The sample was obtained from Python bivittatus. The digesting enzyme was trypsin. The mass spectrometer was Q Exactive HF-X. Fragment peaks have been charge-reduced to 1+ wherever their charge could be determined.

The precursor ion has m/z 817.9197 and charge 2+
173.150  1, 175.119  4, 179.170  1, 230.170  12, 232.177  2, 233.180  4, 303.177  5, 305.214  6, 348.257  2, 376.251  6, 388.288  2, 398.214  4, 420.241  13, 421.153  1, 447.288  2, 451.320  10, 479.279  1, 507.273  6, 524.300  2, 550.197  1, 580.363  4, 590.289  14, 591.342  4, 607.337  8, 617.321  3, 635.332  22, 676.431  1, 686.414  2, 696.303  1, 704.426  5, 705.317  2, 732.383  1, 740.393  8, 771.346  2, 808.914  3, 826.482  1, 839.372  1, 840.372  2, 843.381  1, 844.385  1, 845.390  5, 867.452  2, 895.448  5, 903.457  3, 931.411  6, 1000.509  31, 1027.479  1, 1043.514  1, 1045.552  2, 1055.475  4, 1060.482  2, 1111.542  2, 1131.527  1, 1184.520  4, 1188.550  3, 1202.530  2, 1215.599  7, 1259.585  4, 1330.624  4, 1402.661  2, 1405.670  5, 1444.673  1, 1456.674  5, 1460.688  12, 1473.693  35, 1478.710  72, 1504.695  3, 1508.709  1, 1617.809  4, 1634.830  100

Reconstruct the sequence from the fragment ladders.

A neutral mass of 1633.825 Da follows from the precursor at m/z 817.9197 with charge 2+.

y series, read from the C-terminus, beginning at water plus a proton (19.018):
y1 451.320: +432.302 = K(+304.21)
y2 580.363: +129.043 = E
y3 740.393: +160.030 = C(+57.02)
y4 903.457: +163.064 = Y
y5 1000.509: +97.052 = P
y7 1215.599: +215.090 = a gap (could be N + T, or Q + S, in either order)
Whole peptide (MH+) minus the last y ion: 419.23 = D with the terminal +304.21

b ladder as read from the N-terminus, with a proton (1.007) as the base:
b1 420.241: +419.234 = D with the terminal +304.21
b2 507.273: +87.032 = S
b3 635.332: +128.059 = Q
b4 732.383: +97.051 = P
b5 895.448: +163.065 = Y
b6 1055.475: +160.027 = C(+57.02)
b7 1184.520: +129.045 = E
Final b -> MH+ less water: 432.30 = K(+304.21)

It matches [TMTpro]-DSQPYC[Carbamidomethyl]EK[TMTpro], which is 1633.827 Da by calculation.

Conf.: very high, 99%
Explained peaks:
- 1634.830: precursor
- 1000.509: y5
- 635.332: b3
- 420.241: b1
- 451.320: y1
- 740.393: y3
- 607.337: a3
- 1215.599: y7
- 507.273: b2
- 305.214: cleaved tag
- 895.448: b5
- 580.363: y2
- 1055.475: b6
- 1184.520: b7
- 617.321: b3-H2O
- 808.914: precursor-H2O(2+)
- 903.457: y4
- 867.452: a5
- 1111.542: y6-NH3
- 550.197: int(PYC[Carbamidomethyl]E)
- 1027.479: a6
- 732.383: b4
- 479.279: a2
- 421.153: int(PYC[Carbamidomethyl])